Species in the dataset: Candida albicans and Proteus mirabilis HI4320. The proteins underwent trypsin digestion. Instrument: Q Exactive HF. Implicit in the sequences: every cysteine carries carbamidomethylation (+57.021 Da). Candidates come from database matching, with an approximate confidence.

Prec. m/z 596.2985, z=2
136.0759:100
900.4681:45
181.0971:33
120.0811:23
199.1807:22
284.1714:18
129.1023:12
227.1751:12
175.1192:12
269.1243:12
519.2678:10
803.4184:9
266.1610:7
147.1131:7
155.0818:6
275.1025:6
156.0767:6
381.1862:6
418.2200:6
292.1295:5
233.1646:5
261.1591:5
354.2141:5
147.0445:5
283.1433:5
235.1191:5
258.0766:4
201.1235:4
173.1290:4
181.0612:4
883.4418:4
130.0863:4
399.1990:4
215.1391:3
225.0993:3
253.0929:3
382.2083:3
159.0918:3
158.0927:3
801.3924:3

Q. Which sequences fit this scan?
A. YQPGNITGWR
Confidence: very high

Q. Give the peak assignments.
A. y1 175.1192, y3 418.2200, y4 519.2678, y7 803.4184, y8 900.4681, b2 292.1295, y1-NH3 158.0927, y8-NH3 883.4418, b2-NH3 275.1025, int PG 155.0818, int IT 215.1391, int PGN 269.1243, int PGNI 382.2083, Y immonium 136.0759, W immonium 159.0918

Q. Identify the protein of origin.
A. Lipoprotein releasing system, transmembrane protein (lolC, B4EVF2, Proteus mirabilis), residues 215 to 224.

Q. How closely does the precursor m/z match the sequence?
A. The mass error is -0.7 ppm, as the calculated m/z is 596.2989.